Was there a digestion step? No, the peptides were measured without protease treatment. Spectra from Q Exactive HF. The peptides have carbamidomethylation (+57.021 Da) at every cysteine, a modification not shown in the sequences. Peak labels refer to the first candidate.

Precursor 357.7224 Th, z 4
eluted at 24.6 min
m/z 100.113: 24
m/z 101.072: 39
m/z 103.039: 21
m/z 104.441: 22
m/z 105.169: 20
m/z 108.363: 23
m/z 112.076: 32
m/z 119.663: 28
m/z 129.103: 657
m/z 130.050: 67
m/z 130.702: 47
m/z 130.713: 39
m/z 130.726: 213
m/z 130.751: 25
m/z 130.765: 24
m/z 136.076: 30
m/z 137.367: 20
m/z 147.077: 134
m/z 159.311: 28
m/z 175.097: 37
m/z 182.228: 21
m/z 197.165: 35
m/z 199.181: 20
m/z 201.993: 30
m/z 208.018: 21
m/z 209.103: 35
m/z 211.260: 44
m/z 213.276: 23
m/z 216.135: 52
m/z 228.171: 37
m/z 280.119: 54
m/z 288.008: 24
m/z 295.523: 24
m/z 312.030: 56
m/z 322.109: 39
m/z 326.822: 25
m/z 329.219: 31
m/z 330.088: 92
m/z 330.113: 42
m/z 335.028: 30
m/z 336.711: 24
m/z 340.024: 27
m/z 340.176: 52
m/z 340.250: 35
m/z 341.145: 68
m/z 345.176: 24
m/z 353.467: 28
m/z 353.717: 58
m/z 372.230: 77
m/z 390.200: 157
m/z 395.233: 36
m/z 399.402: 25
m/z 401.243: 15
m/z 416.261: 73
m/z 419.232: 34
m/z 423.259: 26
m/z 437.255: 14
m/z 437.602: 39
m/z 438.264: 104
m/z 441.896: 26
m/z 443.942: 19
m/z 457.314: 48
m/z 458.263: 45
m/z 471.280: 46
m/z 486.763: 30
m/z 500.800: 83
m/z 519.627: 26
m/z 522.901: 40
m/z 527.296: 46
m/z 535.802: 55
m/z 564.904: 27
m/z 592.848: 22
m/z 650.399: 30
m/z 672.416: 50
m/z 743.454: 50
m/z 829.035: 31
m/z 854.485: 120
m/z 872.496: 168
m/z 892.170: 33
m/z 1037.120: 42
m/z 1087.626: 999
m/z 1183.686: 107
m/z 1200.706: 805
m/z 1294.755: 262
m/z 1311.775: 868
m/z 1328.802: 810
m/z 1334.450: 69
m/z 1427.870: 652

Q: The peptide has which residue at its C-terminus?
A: Q, glutamine.

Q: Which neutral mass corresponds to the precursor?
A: The value is 1426.860 Da, the product of (m/z − 1.00728) and 4.

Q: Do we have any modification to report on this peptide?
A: No modifications to list.

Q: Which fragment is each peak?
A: 147.077 y1 +Q; 416.261 y3 +RL; 672.416 y5 +KQ; 336.711 y5++; 743.454 y6 +A; 372.230 y6++; 872.496 y7 +E; 500.800 y8++ +K; 1087.626 y9 +S; 1200.706 y10 +L; 1328.802 y11 +K; 228.171 b2 +VK; 295.523 b8+++; 130.050 y1-NH3; 527.296 y4-NH3; 854.485 y7-H2O; 535.802 y9-NH3++; 1183.686 y10-NH3; 1311.775 y11-NH3; 353.467 precursor-NH3++++; 1427.870 precursor; 216.135 internal SK; 329.219 internal KLS; 345.176 internal SKE; 457.314 internal KLSK; 458.263 internal LSKE; 101.072 imm Q

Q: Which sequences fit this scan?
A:
1) VKLSKEAKQRLQ (confident)

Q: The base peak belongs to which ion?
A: That's y9 at m/z 1087.626, in other words the last 9 residues (SKEAKQRLQ), charge 1+.

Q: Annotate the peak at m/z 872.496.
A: The peak at m/z 872.496 belongs to y7, i.e. the last 7 residues (EAKQRLQ), charge 1+.